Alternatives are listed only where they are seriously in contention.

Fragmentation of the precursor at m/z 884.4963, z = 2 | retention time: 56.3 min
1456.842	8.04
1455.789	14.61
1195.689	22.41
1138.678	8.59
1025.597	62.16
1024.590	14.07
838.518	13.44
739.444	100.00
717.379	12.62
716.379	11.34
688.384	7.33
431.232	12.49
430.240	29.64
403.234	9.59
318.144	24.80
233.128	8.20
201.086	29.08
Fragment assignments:
430.240: y(4)
739.444: y(7)
838.518: y(8)
1024.590: y(9)
201.086: b(2)
318.144: internal PYG
716.379: internal PYGLWV
Rank 1: EALPYGLWVPVLPGTR, 90%
Modifications: none
Formula: C85H130N20O21
Calculated monoisotopic mass: 1766.9719 Da
Precursor error: +3.5 ppm
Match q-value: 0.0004
Source protein: FAD linked oxidase-like protein (RAM_01165, A0A9R0U5P7)
Protein positions: 99-114
Protein's organism: Amycolatopsis mediterranei
Observed mass: 1766.978 Da
Residues the ladder does not order: E1-A2, L3-L7, P10-L12, P13-R16

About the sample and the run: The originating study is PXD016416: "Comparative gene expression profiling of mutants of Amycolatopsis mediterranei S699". Species sampled: Amycolatopsis mediterranei S699. Experimental condition: material: cells. The proteins had been digested by trypsin. For these measurements the instrument was Q Exactive.